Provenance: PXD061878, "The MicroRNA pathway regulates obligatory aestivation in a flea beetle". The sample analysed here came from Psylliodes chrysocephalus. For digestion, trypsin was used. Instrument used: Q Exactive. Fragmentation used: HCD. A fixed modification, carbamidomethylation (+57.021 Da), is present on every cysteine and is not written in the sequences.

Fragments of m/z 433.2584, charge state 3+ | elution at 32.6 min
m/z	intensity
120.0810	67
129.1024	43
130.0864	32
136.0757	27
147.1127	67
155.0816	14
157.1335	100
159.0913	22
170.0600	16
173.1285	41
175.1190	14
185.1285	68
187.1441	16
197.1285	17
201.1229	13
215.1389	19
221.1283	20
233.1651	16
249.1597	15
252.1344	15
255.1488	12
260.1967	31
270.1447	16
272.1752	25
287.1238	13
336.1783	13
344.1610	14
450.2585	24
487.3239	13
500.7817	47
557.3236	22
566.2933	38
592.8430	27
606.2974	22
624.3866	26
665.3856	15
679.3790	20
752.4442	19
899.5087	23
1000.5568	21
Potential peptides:
1. IALTFQHQVLK (0.99)
Modifications: none
Molecular formula: C61H100N16O15
Monoisotopic mass: 1296.7554 Da
Share of listed intensity explained: 63%
Cleavages seen: 9 of 10
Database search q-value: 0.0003
Protein: MICOS complex subunit MIC60 (PSYICH_LOCUS14393, A0A9P0D8Y2)
Taxon: Psylliodes chrysocephalus
Observed mass: 1296.753 Da
Ions assigned:
- 157.1335: a2
- 185.1285: b2
- 120.0810: imm(F)
- 147.1127: y1
- 500.7817: y8²⁺
- 129.1024: y1-H2O
- 130.0864: y1-NH3
- 260.1967: y2
- 592.8430: y10²⁺
- 624.3866: y5
- 450.2585: y7²⁺
- 899.5087: y7
- 557.3236: y9²⁺
- 1000.5568: y8
- 752.4442: y6
- 215.1389: int(LT)
- 197.1285: int(LT-H2O)
- 187.1441: int(LT-CO)
- 487.3239: y4